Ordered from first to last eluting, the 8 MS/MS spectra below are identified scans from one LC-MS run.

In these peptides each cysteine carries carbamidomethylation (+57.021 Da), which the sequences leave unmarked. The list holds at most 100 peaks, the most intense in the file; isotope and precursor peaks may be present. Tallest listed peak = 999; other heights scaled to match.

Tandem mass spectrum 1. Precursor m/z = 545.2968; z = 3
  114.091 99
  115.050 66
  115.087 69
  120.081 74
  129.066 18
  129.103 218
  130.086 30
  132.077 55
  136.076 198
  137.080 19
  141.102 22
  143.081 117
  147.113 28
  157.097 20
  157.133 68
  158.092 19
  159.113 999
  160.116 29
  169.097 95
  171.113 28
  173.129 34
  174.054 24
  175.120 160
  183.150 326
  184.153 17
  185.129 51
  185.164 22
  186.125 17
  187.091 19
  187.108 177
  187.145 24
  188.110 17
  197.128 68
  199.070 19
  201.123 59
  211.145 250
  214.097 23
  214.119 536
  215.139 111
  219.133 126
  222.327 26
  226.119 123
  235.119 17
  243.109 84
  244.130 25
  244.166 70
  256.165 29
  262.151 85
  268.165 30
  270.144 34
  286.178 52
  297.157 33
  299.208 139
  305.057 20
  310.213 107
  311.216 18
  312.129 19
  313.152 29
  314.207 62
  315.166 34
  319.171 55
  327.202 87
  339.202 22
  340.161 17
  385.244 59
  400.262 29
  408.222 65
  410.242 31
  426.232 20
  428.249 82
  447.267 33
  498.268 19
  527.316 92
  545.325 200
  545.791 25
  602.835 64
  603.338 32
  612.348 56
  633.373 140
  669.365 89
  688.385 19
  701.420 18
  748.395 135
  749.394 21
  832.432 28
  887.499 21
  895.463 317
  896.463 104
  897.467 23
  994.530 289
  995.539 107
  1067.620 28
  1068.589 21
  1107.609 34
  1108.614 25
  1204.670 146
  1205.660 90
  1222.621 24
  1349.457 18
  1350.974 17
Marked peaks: Imm-F (120.081), y1-NH3 (158.092), a2 (159.113), a2 13C (160.116), b2-H2O (169.097), y1 (175.120), b2 (187.108), b2 13C (188.110), int VGG (214.119), b3-H2O (226.119), int GGQ (243.109), b3 (244.130), y2 (262.151), int PIV (310.213), int PIV 13C (311.216), y3 (319.171), int QPI (339.202), int GGQP (340.161), y4 (447.267), y11^2+ (602.835), y11^2+ 13C (603.338), y6 (633.373), y7 (748.395), y7 13C (749.394), y8 (895.463), y8 13C (896.463), y8 13C2 (897.467), y9 (994.530), y9 13C (995.539), y10 (1107.609), y10 13C (1108.614), y11 (1204.670)
Putative peptide: SVGGQPIVFDSVKGSR via the M+1 peak (confidence 95%)
Chemical formula: C71H117N21O23
Share of listed intensity explained: 51%
Order not shown by the fragments: S1-V2, G4-Q5, S11-V12

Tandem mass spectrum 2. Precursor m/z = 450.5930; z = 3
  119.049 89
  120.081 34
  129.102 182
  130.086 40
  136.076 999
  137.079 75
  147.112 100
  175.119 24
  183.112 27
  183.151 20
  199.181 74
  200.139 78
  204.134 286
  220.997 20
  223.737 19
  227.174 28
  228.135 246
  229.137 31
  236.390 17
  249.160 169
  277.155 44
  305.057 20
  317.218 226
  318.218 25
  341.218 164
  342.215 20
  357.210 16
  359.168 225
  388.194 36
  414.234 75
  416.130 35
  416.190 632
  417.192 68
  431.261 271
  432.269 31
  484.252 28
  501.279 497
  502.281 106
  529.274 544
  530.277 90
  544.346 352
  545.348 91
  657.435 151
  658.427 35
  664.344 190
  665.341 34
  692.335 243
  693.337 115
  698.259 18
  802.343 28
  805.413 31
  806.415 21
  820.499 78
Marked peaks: y1-H2O (129.102), y1-NH3 (130.086), Imm-Y (136.076), Imm-Y 13C (137.079), y1 (147.112), int II-CO (199.181), int IN-CO (200.139), y2 (204.134), int II (227.174), int IN (228.135), int IN 13C (229.137), int IY-CO (249.160), int IY (277.155), y3 (317.218), int IIN (341.218), b3 (359.168), a4 (388.194), y4-NH3 (414.234), b4 (416.190), b4 13C (417.192), y4 (431.261), y4 13C (432.269), a5 (501.279), a5 13C (502.281), b5 (529.274), b5 13C (530.277), y5 (544.346), y5 13C (545.348), y6 (657.435), a6 (664.344), b6 (692.335), b6 13C (693.337), b7 (805.413), b7 13C (806.415), y7 (820.499)
Putative peptide: RSDGIYIINLGK via the M+1 peak (confidence 99%)
Chemical formula: C60H101N17O18
Share of listed intensity explained: 93%
Order not shown by the fragments: R1-D3

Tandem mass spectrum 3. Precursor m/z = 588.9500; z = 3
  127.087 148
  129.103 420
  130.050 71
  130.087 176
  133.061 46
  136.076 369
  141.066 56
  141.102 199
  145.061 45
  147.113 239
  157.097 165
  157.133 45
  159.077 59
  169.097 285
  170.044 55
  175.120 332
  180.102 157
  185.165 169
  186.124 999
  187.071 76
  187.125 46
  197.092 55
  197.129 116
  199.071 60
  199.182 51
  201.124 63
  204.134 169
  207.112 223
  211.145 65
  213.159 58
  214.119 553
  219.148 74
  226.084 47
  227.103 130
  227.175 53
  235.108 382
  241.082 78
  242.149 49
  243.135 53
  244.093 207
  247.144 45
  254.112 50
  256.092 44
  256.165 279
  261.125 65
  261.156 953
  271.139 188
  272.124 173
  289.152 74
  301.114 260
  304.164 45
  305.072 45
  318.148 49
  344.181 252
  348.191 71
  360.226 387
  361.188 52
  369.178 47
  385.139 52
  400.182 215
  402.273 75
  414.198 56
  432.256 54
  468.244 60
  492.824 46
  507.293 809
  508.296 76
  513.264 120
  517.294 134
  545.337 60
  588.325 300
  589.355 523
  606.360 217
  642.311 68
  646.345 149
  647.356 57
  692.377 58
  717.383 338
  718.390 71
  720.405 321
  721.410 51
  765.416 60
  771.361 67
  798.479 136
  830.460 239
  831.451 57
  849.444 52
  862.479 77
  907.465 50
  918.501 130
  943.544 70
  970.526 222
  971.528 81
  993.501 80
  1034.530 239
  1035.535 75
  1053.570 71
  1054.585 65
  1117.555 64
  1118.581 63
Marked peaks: a2 (129.103), y1-NH3 (130.087), y1 (147.113), b2 (157.097), y2-H2O (186.124), y2-H2O 13C (187.125), y2 (204.134), int VGG (214.119), b3-H2O (254.112), y3 (261.156), b3 (272.124), int GDQ (301.114), int FVG (304.164), y4 (360.226), int NVF (361.188), b4 (400.182), int GDQL (414.198), y5 (507.293), y5 13C (508.296), b5 (513.264), y6 (606.360), b6 (642.311), y7 (720.405), y7 13C (721.410), b7 (771.361), y8 (849.444), y10 (993.501)
Putative peptide: VGDQLEESGENVFVGGK via the M+1 peak (confidence 99%)
Chemical formula: C75H118N20O29
Share of listed intensity explained: 44%
Order not shown by the fragments: V1-G2, S8-G9

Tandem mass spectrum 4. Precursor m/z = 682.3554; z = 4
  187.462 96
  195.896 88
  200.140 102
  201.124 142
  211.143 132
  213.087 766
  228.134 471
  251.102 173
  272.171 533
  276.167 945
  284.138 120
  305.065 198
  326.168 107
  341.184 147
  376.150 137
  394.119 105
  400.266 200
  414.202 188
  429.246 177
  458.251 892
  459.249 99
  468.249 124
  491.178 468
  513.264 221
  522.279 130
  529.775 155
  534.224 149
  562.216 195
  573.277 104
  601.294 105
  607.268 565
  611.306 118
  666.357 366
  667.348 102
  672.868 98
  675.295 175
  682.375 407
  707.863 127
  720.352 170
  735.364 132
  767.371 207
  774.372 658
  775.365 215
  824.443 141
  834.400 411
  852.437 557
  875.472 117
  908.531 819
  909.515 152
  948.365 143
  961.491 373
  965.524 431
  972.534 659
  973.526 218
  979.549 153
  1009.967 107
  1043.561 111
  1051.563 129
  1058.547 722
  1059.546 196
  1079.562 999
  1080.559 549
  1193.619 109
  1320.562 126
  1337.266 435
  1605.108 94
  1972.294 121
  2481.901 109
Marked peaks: y2 (272.171), int IPD (326.168), b4-H2O (341.184), int PDY (376.150), y3 (400.266), int PDYD (491.178), y9^2+ (522.279), int PDYDA (562.216), b7 (666.357), y13^2+ (767.371), a8 (824.443), b8 (852.437), y7 (875.472), y8-CH4SO (908.531), b9 (965.524), y8 (972.534), y9 (1043.561), a10 (1051.563), b10 (1079.562), b10 13C (1080.559)
Putative peptide: TAVSHGLWLNIPDYDAPTQM(+15.99)VKPR via the M+1 peak (confidence 90%)
Chemical formula: C122H189N33O36S
Share of listed intensity explained: 37%
Order not shown by the fragments: T1-L7, P12-D15, T18-V21, P23-R24

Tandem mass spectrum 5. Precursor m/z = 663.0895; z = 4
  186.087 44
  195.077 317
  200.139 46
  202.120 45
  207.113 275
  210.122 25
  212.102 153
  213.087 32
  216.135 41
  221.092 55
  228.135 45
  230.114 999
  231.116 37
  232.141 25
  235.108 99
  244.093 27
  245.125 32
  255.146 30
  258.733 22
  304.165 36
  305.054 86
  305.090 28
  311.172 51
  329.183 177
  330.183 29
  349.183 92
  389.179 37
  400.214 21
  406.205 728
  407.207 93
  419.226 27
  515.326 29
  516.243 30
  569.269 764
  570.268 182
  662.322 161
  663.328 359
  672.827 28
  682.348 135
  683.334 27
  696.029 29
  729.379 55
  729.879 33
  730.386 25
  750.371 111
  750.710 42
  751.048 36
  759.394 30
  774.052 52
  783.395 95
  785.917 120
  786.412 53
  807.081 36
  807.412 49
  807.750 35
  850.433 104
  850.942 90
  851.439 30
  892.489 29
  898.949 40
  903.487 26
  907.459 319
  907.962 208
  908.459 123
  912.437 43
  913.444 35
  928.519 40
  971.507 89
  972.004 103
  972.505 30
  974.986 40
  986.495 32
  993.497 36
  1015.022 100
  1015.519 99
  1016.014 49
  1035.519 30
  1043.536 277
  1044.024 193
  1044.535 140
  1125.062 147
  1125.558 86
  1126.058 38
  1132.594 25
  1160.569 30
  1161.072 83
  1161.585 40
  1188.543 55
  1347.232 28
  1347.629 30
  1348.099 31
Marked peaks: int QV-CO (200.139), a2 (202.120), int AY-CO (207.113), b2-H2O (212.102), b2-NH3 (213.087), int SK (216.135), int YG (221.092), int QV (228.135), b2 (230.114), b2 13C (231.116), int AY (235.108), int NE (244.093), y2-NH3 (245.125), b3-H2O (311.172), b3 (329.183), b3 13C (330.183), y3 (349.183), y4-NH3 (389.179), b4 (400.214), y4 (406.205), y4 13C (407.207), y5 (569.269), y5 13C (570.268), y11^2+ (672.827), y6 (682.348), y18^3+ (696.029), y12^2+ (729.379), y12^2+ 13C (729.879), y12^2+ 13C2 (730.386), y19^3+ (750.371), y19^3+ 13C (750.710), y19^3+ 13C2 (751.048), y20^3+ (774.052), y7 (783.395), y13^2+ (785.917), y13^2+ 13C (786.412), y21^3+ (807.081), y21^3+ 13C (807.412), y21^3+ 13C2 (807.750), y14^2+ (850.433), y15-NH3^2+ (898.949), y15^2+ (907.459), y15^2+ 13C (907.962), y15^2+ 13C2 (908.459), y8 (912.437), y8 13C (913.444), y16^2+ (971.507), y16^2+ 13C (972.004), y16^2+ 13C2 (972.505), b17-H2O^2+ (974.986), y17^2+ (1015.022), y17^2+ 13C (1015.519), y17^2+ 13C2 (1016.014), y18^2+ (1043.536), y19^2+ (1125.062), y19^2+ 13C (1125.558), y19^2+ 13C2 (1126.058), y20^2+ (1160.569), y20^2+ 13C (1161.072), y10 (1188.543)
Putative peptide: TQVAYGSKNEIIRFEETLYGSSR via the M+1 peak (confidence 99%)
Chemical formula: C116H182N32O39
Share of listed intensity explained: 77%
Order not shown by the fragments: T1-Q2, F14-E15, S21-R23

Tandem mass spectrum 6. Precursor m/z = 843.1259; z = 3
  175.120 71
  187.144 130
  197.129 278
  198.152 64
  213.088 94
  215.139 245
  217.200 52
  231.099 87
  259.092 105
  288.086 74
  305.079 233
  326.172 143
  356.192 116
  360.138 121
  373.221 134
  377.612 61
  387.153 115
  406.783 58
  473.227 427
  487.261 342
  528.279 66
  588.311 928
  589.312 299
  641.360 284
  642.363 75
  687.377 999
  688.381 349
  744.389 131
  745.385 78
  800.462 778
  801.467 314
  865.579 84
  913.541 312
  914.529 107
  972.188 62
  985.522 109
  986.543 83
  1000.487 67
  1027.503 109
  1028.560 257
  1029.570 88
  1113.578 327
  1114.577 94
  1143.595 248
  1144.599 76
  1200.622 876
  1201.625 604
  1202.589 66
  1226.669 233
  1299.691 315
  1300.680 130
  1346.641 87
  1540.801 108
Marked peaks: y1 (175.120), a2 (187.144), b2-H2O (197.129), b2 (215.139), y3-NH3 (356.192), y3 (373.221), int VGDD (387.153), y4 (487.261), y5 (588.311), y5 13C (589.312), y6 (687.377), y6 13C (688.381), y7 (800.462), y7 13C (801.467), y8 (913.541), y9 (1028.560), y9 13C (1029.570), y10 (1143.595), y10 13C (1144.599), y11 (1200.622), y11 13C (1201.625), y12 (1299.691)
Putative peptide: LTDEIGQQVQIVGDDLLVTNPTR via the M+3 peak (confidence 95%)
Chemical formula: C108H182N30O39
Share of listed intensity explained: 67%
Order not shown by the fragments: L1-T2, D3-I11, P21-T22

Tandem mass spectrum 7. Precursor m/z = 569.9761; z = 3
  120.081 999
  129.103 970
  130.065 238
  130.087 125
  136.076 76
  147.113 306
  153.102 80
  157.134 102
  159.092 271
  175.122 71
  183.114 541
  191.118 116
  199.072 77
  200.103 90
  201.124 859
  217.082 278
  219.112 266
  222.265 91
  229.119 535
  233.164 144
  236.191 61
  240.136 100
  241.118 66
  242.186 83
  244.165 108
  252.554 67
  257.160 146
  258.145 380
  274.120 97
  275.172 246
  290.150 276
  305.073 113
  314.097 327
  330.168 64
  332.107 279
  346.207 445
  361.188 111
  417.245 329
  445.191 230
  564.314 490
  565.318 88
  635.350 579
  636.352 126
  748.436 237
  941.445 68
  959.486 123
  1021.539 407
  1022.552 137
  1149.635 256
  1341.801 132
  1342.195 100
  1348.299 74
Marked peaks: Imm-F (120.081), y1-H2O (129.103), y1-NH3 (130.087), y1 (147.113), Imm-W (159.092), int AF-CO (191.118), int SE-H2O (199.072), int AQ (200.103), a2 (201.124), int SE (217.082), int AF (219.112), b2 (229.119), int IK (242.186), y2-H2O (257.160), y2-NH3 (258.145), int SW (274.120), y2 (275.172), int AFA (290.150), int DSE-H2O (314.097), int SEI (330.168), int DSE (332.107), y3 (346.207), int AFAA (361.188), y4 (417.245), b4 (445.191), y5 (564.314), y5 13C (565.318), y6 (635.350), y6 13C (636.352), y7 (748.436), b8 (959.486), y9 (1021.539), y10 (1149.635)
Putative peptide: LDSEIKSWLAFAAQK via the M+1 peak (confidence 99%)
Chemical formula: C79H123N19O23
Share of listed intensity explained: 81%
Order not shown by the fragments: L1-D2, S3-E4, S7-W8

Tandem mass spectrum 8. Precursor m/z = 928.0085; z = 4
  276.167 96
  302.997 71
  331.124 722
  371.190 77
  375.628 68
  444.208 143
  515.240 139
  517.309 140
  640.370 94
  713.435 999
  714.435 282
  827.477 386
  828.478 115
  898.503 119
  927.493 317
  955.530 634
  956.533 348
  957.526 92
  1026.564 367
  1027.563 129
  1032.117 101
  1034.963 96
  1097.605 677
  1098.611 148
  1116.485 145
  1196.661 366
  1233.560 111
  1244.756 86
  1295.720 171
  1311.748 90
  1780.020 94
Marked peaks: y2 (276.167), b3 (331.124), int IAEG (371.190), b4 (444.208), b5 (515.240), y4 (517.309), y6 (713.435), y6 13C (714.435), y7 (827.477), y7 13C (828.478), y8 (898.503), y9 (955.530), y9 13C (956.533), y10 (1026.564), y10 13C (1027.563), y21^2+ (1032.117), y11 (1097.605), y11 13C (1098.611), b12-H2O (1116.485), y12 (1196.661), b13 (1233.560), y13 (1295.720), y18 (1780.020)
Putative peptide: TNDLAGDGTTTSVVLAQGLIAEGVKVVAAGANPVQITR via the M+2 peak (confidence 85%)
Chemical formula: C159H272N46O55
Share of listed intensity explained: 88%
Order not shown by the fragments: T1-D3, G6-V13, V14-Q17, G18-I20, A21-K25, P33-V34, Q35-I36, T37-R38

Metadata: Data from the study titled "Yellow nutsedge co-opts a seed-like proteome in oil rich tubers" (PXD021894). Sample details: organism: Cyperus esculentus var. sativus. Protease for the digest: trypsin. Tandem mass spectra were obtained on Q Exactive HF by means of HCD fragmentation.